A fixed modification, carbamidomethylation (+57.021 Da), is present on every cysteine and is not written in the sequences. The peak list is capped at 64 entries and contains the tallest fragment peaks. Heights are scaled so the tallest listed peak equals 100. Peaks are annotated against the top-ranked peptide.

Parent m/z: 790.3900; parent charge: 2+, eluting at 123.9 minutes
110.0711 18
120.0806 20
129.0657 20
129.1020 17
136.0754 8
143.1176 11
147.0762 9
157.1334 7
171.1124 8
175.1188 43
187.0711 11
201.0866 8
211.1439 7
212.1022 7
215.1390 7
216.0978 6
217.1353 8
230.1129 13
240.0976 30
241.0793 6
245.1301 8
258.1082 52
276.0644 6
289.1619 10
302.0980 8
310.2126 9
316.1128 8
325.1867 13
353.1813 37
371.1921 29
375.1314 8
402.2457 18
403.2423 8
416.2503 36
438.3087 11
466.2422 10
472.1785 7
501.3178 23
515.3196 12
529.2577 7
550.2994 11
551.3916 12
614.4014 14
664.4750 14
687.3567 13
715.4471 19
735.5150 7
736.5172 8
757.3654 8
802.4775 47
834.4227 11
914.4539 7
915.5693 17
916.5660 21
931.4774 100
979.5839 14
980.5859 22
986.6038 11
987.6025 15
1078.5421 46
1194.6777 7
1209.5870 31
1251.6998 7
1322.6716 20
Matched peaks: [(110.07, "imm(H)"), (120.08, "imm(F)"), (175.12, "y1"), (217.14, "int(LM-28)"), (230.11, "a2"), (240.10, "b2-18"), (241.08, "b2-17"), (245.13, "int(LM)"), (258.11, "b2"), (353.18, "b3-18"), (371.19, "b3"), (466.24, "y7^2"), (529.26, "int(FPFH)"), (550.30, "y4"), (687.36, "y5"), (757.37, "int(PFHFLD)"), (834.42, "y6"), (914.45, "y7-17"), (931.48, "y7"), (1078.54, "y8"), (1209.59, "y9"), (1322.67, "y10")]
Rank 1: EQLMFPFHFLDR, 99%
PTMs: none
Precursor mass error: +0.1 ppm
Cleavages seen: 8 of 11
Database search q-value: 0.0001
Organism: Mus musculus
Further peaks fit a co-eluting peptide: KPLVIIAEDVDGEALSTLVLNR, charge 3, m/z 789.12; its peaks: y2 289.16, y3 402.25, b4 438.31, y4 501.32, b5 551.39, y5 614.40, b6 664.48, y6 715.45, b7 735.52, y7 802.48, b9 979.58, y9 986.60

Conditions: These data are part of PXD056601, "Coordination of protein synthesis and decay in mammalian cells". Species sampled: Mus musculus. The protease used was trypsin. Recorded with HCD fragmentation (instrument: Orbitrap Exploris 480).